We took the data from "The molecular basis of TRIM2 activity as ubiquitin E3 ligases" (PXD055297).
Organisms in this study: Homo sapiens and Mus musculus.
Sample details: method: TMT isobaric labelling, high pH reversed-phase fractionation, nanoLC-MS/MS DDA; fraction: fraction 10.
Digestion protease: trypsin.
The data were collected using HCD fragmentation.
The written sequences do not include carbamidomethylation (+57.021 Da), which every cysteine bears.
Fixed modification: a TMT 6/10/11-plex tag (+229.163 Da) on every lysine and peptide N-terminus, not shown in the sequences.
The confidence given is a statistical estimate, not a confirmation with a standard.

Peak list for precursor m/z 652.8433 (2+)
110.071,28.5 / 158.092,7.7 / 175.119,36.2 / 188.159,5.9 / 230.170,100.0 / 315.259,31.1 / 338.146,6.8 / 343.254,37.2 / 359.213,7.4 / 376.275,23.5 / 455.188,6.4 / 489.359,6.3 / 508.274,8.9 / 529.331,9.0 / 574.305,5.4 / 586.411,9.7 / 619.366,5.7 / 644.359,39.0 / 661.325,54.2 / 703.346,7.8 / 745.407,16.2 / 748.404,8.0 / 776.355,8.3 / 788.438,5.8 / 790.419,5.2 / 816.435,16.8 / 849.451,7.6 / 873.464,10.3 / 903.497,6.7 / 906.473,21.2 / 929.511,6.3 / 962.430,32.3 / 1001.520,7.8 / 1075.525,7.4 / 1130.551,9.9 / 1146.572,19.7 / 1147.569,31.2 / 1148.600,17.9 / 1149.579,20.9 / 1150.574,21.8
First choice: IWDTAGQER (confidence 0.65); LWDTAGQER (confidence 0.35)
The I/L forms fit the peaks equally well.
Neutral mass: 1303.672 Da
Peak labels, taking the likeliest candidate: 175.119 is y1, 661.325 is y6, 776.355 is y7, 962.430 is y8, 343.254 is b1, 529.331 is b2, 644.359 is b3, 745.407 is b4, 816.435 is b5, 873.464 is b6, 1001.520 is b7, 158.092 is y1-17, 315.259 is a1, 230.170 is whole tag